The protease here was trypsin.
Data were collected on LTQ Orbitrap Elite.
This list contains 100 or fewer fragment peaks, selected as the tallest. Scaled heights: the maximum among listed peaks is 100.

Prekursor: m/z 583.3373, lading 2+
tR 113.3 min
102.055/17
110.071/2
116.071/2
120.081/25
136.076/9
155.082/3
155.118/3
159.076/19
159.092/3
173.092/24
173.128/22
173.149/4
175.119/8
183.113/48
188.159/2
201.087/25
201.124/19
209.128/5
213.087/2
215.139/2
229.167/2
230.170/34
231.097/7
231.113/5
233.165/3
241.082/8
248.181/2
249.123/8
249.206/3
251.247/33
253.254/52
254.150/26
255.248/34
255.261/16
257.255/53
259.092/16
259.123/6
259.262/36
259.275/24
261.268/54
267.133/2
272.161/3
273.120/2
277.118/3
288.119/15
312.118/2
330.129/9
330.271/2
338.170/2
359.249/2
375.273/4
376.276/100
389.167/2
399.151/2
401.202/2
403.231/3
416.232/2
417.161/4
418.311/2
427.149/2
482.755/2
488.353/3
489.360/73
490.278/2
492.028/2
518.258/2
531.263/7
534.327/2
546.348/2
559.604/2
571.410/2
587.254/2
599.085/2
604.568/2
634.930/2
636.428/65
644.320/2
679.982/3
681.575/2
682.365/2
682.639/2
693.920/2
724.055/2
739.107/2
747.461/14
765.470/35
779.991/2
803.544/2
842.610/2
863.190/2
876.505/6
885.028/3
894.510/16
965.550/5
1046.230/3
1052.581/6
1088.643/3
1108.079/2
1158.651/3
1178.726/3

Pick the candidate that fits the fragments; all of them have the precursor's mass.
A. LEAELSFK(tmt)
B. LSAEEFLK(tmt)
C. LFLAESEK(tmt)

B
Matching b and y ions: 2 for A, 10 for B and 2 for C.

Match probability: 0.99
Peak labels: {"376.28": "y1", "489.36": "y2", "636.43": "y3", "765.47": "y4", "894.51": "y5", "965.55": "y6", "1052.58": "y7", "201.12": "b2", "272.16": "b3", "401.20": "b4", "359.25": "y1-NH3", "747.46": "y4-H2O", "876.51": "y5-H2O", "183.11": "b2-H2O", "254.15": "b3-H2O", "173.13": "a2", "159.08": "internal-SA", "173.09": "internal-AE-CO", "201.09": "internal-AE", "231.10": "internal-EE-CO", "241.08": "internal-EE-H2O", "249.12": "internal-EF-CO", "259.09": "internal-EE", "277.12": "internal-EF", "288.12": "internal-SAE", "312.12": "internal-AEE-H2O", "330.13": "internal-AEE", "417.16": "internal-SAEE", "102.06": "immonium E", "120.08": "immonium F", "230.17": "cleaved tag"}